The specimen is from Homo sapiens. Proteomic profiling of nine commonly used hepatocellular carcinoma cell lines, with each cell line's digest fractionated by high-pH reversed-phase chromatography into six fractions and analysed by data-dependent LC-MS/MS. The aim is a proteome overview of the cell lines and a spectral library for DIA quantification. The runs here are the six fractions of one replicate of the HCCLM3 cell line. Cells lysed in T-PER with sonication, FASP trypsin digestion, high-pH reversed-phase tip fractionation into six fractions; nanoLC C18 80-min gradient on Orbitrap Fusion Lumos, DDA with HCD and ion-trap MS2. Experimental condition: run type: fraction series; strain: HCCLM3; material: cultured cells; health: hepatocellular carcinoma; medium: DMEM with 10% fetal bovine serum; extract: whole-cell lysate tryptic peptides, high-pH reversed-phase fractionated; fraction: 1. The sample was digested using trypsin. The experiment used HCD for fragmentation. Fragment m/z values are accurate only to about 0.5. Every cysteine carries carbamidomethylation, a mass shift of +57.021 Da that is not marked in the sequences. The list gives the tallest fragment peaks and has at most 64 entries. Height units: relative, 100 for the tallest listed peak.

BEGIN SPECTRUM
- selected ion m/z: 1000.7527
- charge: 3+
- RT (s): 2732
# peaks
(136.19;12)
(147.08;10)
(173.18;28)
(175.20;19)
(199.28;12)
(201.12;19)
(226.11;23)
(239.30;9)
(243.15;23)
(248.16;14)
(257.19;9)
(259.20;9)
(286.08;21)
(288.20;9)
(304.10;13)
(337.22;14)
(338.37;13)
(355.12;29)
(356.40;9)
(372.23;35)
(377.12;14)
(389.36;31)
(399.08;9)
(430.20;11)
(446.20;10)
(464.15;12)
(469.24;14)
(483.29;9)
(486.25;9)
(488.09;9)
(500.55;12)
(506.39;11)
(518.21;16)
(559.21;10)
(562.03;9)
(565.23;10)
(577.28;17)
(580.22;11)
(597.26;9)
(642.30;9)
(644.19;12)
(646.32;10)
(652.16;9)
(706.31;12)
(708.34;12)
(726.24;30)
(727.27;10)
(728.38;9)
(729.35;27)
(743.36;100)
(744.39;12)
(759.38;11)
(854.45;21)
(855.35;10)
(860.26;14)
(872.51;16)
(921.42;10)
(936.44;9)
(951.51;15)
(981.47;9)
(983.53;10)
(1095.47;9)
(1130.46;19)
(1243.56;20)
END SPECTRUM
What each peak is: 147.08 [y1], 173.18 [a2], 201.12 [b2], 257.19 [y2-H2O], 288.20 [b3], 372.23 [y6(2+) or y3-NH3], 389.36 [y3 or b7(2+)], 430.20 [b4-H2O], 518.21 [y4], 559.21 [b5-H2O], 577.28 [b5], 646.32 [y5], 706.31 [b6], 726.24 [y6-NH3], 727.27 [y6-NH3 M+1], 743.36 [y6], 744.39 [y6 M+1], 1130.46 [y9], 1243.56 [y10]
Leading candidate: SISCEEATCSDTSESILEEEPQENQK, probability 0.99
Modified residues: only the fixed ones
Formula: C118H190N32O55S2
Monoisotopic mass: 2999.2496 Da
Explained intensity: 41%
Bond coverage: 10 of 25
Protein's organism: Homo sapiens
Neutral mass: 2999.236 Da